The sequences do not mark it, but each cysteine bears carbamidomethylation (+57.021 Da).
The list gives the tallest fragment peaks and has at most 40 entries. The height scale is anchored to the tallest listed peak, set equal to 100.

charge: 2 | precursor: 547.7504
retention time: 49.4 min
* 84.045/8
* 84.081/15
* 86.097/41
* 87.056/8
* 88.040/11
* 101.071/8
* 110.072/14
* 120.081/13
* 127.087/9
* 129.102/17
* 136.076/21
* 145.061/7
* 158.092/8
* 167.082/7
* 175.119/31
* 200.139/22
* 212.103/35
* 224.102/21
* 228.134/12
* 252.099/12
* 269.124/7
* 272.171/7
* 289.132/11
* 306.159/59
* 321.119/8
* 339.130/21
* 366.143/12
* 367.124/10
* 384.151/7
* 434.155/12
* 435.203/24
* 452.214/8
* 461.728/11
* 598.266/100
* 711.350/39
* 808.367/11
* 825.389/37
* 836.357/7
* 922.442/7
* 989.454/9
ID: DGPNIYEMR
Confidence in the match: near certain, 99%
PTMs: none
Precursor error: +0.0 ppm
Matched intensity: 76%
Bonds covered: 7 of 8
Protein match: Uncharacterized protein (DPMN_010211, A0A9D4N1T4)
Position in protein: 23-31
Residues the ladder does not order: D1-G2
Fragment ions: immonium E-18 at 84.045 | immonium L/I at 86.097 | immonium N at 87.056 | a1 at 88.040 | immonium Y at 136.076 | a2 at 145.061 | y1-17 at 158.092 | y1 at 175.119 | NI-28 internal at 200.139 | PN internal at 212.103 | NI internal at 228.134 | b3-18 at 252.099 | GPN internal at 269.124 | y2-17 at 289.132 | y2 at 306.159 | b4-18 at 366.143 | b4-17 at 367.124 | b4 at 384.151 | y3 at 435.203 | y7^2 at 461.728 | y4 at 598.266 | y5 at 711.350 | y6-17 at 808.367 | y6 at 825.389 | y7 at 922.442

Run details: The sample under study is from Dreissena polymorpha. The proteins were cleaved with trypsin. The experiment used Q Exactive as its mass spectrometer.